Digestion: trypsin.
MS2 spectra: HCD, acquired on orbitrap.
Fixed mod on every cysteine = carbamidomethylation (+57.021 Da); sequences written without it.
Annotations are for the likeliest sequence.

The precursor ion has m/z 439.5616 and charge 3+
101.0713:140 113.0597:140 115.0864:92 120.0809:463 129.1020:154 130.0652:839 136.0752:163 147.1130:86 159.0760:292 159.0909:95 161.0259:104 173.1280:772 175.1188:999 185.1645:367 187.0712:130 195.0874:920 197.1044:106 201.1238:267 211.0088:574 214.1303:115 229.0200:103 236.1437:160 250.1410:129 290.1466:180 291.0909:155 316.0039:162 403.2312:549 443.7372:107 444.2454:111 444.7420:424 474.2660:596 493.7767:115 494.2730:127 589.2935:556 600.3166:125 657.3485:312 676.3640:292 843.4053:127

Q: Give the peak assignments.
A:
W immonium 159.0909
y1+ 175.1188
b2-NH3+ 197.1044
b2+ 214.1303
b4++ 250.1410
y2+ 290.1466
y3+ 403.2312
y4+ 474.2660
y5+ 589.2935
b5+ 600.3166
b6+ 657.3485
b8+ 843.4053

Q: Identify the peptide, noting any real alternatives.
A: GRVWTGADALDR (prob. 0.99)

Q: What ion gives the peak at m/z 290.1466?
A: The ion y2+ gives the peak at m/z 290.1466; it corresponds to the last 2 residues (DR), charge 1+.